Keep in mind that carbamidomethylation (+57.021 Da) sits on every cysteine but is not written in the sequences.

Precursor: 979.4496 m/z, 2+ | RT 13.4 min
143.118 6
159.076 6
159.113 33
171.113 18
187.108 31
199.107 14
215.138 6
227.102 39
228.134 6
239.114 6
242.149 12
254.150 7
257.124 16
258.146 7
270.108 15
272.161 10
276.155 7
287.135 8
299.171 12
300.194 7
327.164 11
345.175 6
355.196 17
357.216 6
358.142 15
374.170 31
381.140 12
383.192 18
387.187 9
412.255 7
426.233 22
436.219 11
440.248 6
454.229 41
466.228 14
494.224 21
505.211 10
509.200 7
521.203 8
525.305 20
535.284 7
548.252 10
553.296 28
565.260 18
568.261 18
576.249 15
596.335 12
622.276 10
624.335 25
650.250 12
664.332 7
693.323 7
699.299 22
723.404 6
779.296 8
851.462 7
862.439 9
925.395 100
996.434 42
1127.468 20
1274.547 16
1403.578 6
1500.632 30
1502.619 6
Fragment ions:
276.155 → y2
568.261 → y4
699.299 → y5
925.395 → y7
996.434 → y8
1127.468 → y9
1274.547 → y10
1403.578 → y11
1500.632 → y12
187.108 → b2
300.194 → b3
357.216 → b4
258.146 → y2-18
387.187 → y3-18
440.248 → b5-18
159.113 → a2
254.150 → int. IGT-18
272.161 → int. IGT
358.142 → int. PEM
374.170 → int. PEF
505.211 → int. PEFM
521.203 → int. PEMY
576.249 → int. PEFMA
650.250 → int. PEMYE
779.296 → int. PEMYEE
Candidates, best first:
1. SVIGTPEFMAPEMYEEK | 99%
Mods: none
Formula: C87H132N18O29S2
Precursor error: -0.1 ppm
Observed mass: 1956.885 Da
Residues the ladder does not order: S1-V2, P11-E12, Y14-E15, E16-K17

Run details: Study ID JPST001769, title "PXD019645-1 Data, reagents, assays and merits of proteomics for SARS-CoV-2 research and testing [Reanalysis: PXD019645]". Protein cleavage by trypsin. Spectra were acquired on Orbitrap Fusion Lumos.